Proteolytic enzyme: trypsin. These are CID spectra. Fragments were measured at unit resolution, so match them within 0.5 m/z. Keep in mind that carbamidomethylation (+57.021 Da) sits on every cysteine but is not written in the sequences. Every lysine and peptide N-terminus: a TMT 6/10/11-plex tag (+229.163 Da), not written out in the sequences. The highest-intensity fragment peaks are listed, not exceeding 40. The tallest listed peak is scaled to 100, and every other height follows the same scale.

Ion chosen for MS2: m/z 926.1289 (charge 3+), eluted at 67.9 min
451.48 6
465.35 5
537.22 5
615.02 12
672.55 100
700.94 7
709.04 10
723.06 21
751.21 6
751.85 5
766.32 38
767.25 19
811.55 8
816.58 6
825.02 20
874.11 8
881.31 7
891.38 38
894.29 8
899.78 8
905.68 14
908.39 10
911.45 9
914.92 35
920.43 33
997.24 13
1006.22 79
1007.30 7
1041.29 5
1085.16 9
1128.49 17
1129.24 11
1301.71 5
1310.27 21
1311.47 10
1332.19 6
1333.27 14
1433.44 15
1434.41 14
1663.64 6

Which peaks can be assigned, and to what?
537.22: y4
766.32: y7 +GTA
881.31: y8 +D
1041.29: y9 +C
1128.49: y10 +S
1433.44: y13 +TGF
816.58: b3 +KQT
465.35: b4^2 +L
615.02: b7^2 +GQN
672.55: b8^2 +D
723.06: b9^2 +T
751.21: b10^2 +G
825.02: b11^2 +F
1006.22: b14^2 +SCD
1085.16: b16^2 +GT
1301.71: b20^2
911.45: b4-H2O
709.04: y6 or y13-NH3^2
920.43: prec-H2O^3
767.25: y7 M+1
1434.41: y13 M+1

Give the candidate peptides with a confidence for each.
KQTLGQNDTGFSCDGTANTFR (0.99)